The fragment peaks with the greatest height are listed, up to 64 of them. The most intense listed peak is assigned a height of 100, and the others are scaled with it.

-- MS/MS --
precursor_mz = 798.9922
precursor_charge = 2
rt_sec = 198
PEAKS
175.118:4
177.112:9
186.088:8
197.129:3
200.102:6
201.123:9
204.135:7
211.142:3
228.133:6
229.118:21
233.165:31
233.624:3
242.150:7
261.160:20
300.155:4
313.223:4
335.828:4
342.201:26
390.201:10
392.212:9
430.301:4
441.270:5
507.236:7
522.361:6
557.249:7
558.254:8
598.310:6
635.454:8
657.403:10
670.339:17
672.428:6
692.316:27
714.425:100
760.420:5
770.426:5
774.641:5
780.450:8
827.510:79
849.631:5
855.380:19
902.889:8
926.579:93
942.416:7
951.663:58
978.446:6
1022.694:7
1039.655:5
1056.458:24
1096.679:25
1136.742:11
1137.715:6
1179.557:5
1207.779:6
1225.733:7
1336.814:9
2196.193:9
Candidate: LFEANAPLIVVLLGK [very high]
Modifications: none; Elemental formula: C77H129N17O19; Monoisotopic mass: 1595.9651 Da; Precursor error: +3.0 ppm; Cleavages seen: 7 of 14; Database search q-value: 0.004; From protein: Uracil-DNA glycosylase (ung, A0AAW9KDP6); Residues: 165-179; Protein's organism: Helicobacter pylori; Residues the ladder does not order: L1-F2, P7-V11, G14-K15
Peaks accounted for: 204.135 [y2] | 233.165 [a2] | 261.160 [b2] | 390.201 [b3] | 430.301 [y4] | 522.361 [internal PLIVV] | 558.254 [b5-NH3] | 951.663 [y9] | 1022.694 [y10] | 1136.742 [y11] | 1207.779 [y12] | 1336.814 [y13]

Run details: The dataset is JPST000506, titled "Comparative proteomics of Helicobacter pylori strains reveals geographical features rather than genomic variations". Sample details: organism: Helicobacter pylori. Protease: trypsin.